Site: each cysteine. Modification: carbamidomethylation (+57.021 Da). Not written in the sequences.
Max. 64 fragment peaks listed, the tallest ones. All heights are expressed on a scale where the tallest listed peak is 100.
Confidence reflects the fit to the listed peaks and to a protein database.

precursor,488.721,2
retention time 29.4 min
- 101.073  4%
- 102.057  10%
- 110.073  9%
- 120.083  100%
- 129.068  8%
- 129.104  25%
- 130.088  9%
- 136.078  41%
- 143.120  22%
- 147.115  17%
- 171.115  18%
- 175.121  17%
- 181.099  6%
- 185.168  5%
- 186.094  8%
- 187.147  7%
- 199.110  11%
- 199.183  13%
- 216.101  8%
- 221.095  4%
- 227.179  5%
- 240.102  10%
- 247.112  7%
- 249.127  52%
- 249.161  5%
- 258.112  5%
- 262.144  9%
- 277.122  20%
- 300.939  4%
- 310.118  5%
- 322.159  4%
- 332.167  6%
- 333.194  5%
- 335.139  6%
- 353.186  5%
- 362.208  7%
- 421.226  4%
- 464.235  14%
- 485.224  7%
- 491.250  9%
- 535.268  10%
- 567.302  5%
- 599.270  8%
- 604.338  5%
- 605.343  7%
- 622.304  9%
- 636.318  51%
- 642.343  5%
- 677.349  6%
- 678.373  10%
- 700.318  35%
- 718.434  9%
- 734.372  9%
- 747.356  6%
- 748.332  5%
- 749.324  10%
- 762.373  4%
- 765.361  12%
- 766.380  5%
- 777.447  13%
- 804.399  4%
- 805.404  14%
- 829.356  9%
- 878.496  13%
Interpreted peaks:
- y1 +R, 175.121
- y2 +M(+15.99), 322.159
- y3 +Y, 485.224
- y4 +N, 599.270
- y5 +T, 700.318
- y6 +E, 829.356
- b2 +FE, 277.122
- y3-CH4SO, 421.226
- y4-CH4SO, 535.268
- y5-CH4SO, 636.318
- y6-CH4SO, 765.361
- a2, 249.127
- imm. E, 102.057
- imm. F, 120.083
- imm. Y, 136.078
Peptide matches:
#1 FETNYM(+15.99)R 0.95
Calculated monoisotopic mass: 975.4120 Da; Matched intensity: 48%; Cleavages seen: 6 of 6; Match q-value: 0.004; Species: Carnobacterium maltaromaticum

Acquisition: The sample: material: bacterial cells; medium: meat simulation medium; time: exponential growth phase. Proteins were cut into peptides with trypsin. Setup: Q Exactive HF-X, HCD.